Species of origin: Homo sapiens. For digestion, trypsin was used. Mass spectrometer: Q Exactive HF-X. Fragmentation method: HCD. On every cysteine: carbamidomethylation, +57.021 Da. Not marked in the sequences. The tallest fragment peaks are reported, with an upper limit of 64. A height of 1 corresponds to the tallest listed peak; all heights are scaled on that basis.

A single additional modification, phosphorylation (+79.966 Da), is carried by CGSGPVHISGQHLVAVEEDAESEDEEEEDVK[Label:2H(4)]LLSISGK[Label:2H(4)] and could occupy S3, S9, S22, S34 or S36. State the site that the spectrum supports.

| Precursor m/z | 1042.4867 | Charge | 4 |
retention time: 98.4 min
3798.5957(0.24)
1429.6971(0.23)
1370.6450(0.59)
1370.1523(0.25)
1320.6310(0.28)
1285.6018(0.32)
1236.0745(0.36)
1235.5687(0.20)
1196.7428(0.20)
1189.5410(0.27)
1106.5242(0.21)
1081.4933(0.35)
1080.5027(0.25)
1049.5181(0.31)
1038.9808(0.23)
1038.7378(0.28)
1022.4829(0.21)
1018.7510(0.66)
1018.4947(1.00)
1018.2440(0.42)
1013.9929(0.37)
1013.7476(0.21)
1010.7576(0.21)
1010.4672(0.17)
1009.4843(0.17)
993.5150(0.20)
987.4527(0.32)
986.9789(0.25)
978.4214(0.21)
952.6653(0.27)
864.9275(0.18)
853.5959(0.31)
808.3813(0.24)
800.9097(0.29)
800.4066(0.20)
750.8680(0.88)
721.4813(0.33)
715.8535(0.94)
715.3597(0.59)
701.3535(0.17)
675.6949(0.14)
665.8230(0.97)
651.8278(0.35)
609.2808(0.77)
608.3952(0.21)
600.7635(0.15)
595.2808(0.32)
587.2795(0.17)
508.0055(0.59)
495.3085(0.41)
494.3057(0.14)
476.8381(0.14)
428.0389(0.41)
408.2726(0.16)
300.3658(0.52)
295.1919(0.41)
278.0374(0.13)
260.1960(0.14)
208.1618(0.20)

The residue carrying it is S22: CGSGPVHISGQHLVAVEEDAES[Phospho]EDEEEEDVK[Label:2H(4)]LLSISGK[Label:2H(4)]. A fit to y5 at 495.3085, y7 at 721.4813 and y8 at 853.5959 is obtained with S22 and not with S34. b12++ at 609.2808, b13++ at 665.8230 and b15++ at 750.8680 will fit S22 but will not fit S9. The observation of y3 at 295.1919, y5 at 495.3085 and y7 at 721.4813 is consistent with S22 and inconsistent with S36.

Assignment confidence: confident, 99%
Fragment assignments: 208.1618: y2; 295.1919: y3; 408.2726: y4; 476.8381: y9++; 495.3085: y5; 600.7635: b12-NH3++; 608.3952: y6; 609.2808: b12++; 665.8230: b13++; 715.3597: b14++; 721.4813: y7; 750.8680: b15++; 800.4066: b16++; 800.9097: b16++ isotope; 808.3813: b8; 853.5959: y8; 864.9275: b17++; 952.6653: y9; 986.9789: b19++; 1022.4829: b20++; 1080.5027: b11; 1106.5242: y20-H3PO4++; 1196.7428: y11; 1235.5687: y22-H3PO4++; 1236.0745: y22-H3PO4++ isotope; 1320.6310: y24-H3PO4++; 1370.1523: y25-H3PO4++; 1370.6450: y25-H3PO4++ isotope; 1429.6971: b14